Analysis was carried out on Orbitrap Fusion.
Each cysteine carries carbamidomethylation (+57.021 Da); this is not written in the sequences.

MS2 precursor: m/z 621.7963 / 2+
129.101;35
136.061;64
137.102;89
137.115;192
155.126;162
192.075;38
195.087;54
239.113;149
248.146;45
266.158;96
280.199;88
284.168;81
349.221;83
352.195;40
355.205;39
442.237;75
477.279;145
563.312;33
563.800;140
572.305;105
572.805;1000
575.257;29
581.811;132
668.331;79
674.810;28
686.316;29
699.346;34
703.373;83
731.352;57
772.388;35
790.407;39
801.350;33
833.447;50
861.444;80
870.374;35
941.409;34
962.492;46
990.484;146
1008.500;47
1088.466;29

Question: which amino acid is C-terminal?
K, that is, lysine.

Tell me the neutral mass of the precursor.
Multiplying (m/z − 1.00728) by 2 gives a neutral mass of 1241.578 Da.

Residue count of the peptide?
The peptide is 10 residues long.

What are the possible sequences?
R(+10.01)LS(+79.97)QPESAEK(+8.01)
Match confidence: very high, 99%

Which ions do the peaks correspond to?
155.126: y1
284.168: y2
355.205: y3
442.237: y4
668.331: y6
280.199: b2
575.257: b4
801.350: b6
1088.466: b9
137.115: y1-H2O
266.158: y2-H2O
349.221: b3-H3PO4
477.279: b4-H3PO4
703.373: b6-H3PO4
790.407: b7-H3PO4
870.374: b7-H2O
861.444: b8-H3PO4
941.409: b8-H2O
990.484: b9-H3PO4
572.805: p-H3PO4++

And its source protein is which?
Apoptotic chromatin condensation inducer in the nucleus (ACIN1, Q9UKV3), residues 708 to 717.

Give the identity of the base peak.
You are looking at p-H3PO4++ at m/z 572.805, which corresponds to the whole peptide after loss of phosphoric acid.